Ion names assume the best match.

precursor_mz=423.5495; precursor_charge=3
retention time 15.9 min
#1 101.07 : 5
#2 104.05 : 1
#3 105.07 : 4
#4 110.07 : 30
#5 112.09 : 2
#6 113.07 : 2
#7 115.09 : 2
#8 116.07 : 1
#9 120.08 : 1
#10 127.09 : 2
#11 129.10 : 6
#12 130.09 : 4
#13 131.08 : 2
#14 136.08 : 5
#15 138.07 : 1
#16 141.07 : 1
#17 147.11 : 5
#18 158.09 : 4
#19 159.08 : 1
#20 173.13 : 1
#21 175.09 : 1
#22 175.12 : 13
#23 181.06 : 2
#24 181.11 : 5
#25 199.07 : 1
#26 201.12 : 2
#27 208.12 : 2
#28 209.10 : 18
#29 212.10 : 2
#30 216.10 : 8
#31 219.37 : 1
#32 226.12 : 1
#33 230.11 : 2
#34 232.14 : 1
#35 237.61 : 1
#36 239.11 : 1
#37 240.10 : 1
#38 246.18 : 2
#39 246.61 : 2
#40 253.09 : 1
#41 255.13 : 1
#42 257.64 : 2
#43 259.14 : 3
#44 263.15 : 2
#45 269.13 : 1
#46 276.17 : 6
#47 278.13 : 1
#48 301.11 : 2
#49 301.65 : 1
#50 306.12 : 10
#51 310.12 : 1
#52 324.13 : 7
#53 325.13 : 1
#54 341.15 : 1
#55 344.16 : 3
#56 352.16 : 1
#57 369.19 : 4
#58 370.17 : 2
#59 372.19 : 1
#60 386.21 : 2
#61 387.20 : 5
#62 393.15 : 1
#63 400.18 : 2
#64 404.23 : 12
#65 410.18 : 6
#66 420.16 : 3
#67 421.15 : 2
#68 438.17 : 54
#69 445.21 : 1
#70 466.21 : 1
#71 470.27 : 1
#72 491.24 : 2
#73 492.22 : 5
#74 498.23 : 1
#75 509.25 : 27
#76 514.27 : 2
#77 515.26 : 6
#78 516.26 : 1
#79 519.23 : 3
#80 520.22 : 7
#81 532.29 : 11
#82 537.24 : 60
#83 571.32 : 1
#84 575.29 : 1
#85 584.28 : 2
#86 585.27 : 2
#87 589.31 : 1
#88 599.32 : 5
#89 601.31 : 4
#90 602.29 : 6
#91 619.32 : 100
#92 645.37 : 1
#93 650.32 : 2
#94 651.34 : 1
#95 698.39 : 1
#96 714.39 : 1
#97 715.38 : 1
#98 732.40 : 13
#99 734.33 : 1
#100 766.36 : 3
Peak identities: y(1) +R (175.12); y(2) +T (276.17); y(3) +Q (404.23); y(4) +Q (532.29); y(5) +S (619.32); y(6) +I (732.40); b(2) +HA (209.10); b(3) +D (324.13); b(4) +N (438.17); b(5) +V (537.24); b(5)++ (269.13); b(6) +I (650.32); b(7)++ +S (369.19); y(1)-NH3 (158.09); y(2)-NH3 (259.14); y(3)-H2O (386.21); y(3)-NH3 (387.20); y(4)-H2O (514.27); y(4)-NH3 (515.26); y(4)-H2O++ (257.64); y(5)-H2O (601.31); y(5)-NH3 (602.29); y(5)-NH3++ (301.65); y(6)-H2O (714.39); y(6)-NH3 (715.38); b(3)-H2O (306.12); b(4)-H2O (420.16); b(4)-NH3 (421.15); b(5)-H2O (519.23); b(5)-NH3 (520.22); a(2) (181.11); a(4) (410.18); a(5) (509.25); int IS-CO (173.13); int IS (201.12); int QT-H2O (212.10); int SQ (216.10); int QT (230.11); int ADN (301.11); int SQQ (344.16); int ADNV (400.18); int SQQT (445.21); immonium Q (101.07); immonium H (110.07); immonium R-NH3 (112.09)
Possible sequences:
  HADNVISQQTR (confidence 0.99)
Modifications: none
Calculated monoisotopic mass: 1267.6269 Da
Explained intensity: 82%
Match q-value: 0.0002
Measured neutral mass: 1267.627 Da
Order taken from the database: H1-A2

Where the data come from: Peptides were generated by digestion with trypsin. Which instrument? Q Exactive.